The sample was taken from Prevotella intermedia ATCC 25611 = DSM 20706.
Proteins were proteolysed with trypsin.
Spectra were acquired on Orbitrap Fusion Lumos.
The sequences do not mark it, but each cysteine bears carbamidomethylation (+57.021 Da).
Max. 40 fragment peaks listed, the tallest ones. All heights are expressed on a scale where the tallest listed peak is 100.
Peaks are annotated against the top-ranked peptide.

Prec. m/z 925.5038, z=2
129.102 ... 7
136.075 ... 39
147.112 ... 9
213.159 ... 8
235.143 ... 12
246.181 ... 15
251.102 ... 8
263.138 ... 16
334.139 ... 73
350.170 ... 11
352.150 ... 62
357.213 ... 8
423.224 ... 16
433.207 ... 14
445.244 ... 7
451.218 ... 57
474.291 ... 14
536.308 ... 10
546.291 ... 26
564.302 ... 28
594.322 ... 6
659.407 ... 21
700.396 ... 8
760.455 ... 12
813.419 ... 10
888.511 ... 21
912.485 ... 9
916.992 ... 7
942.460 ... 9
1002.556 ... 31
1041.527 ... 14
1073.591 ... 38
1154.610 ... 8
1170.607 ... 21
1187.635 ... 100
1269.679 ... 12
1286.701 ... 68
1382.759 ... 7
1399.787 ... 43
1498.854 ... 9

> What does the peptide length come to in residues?
It contains 18 residues.

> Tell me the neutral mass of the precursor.
1848.993 Da [(m/z − 1.00728) × 2].

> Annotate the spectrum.
y1 at 147.112 | y2 at 246.181 | y4 at 474.291 | y6 at 659.407 | y7 at 760.455 | y9 at 888.511 | y10 at 1002.556 | y11 at 1073.591 | y12 at 1187.635 | y12++ at 594.322 | y13 at 1286.701 | y14 at 1399.787 | y14++ at 700.396 | y15 at 1498.854 | b3 at 352.150 | b4 at 451.218 | b5 at 564.302 | y1-H2O at 129.102 | y3-H2O at 357.213 | y12-NH3 at 1170.607 | y13-NH3 at 1269.679 | y14-NH3 at 1382.759 | b3-H2O at 334.139 | b4-H2O at 433.207 | b5-H2O at 546.291 | a4 at 423.224 | a5 at 536.308 | p-NH3++ at 916.992 | VL internal at 213.159 | YV-CO internal at 235.143 | SY internal at 251.102 | YV internal at 263.138 | SYV internal at 350.170 | Y immonium at 136.075

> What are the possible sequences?
TSYVLVNANGATGKVEVK
Assignment confidence: 0.99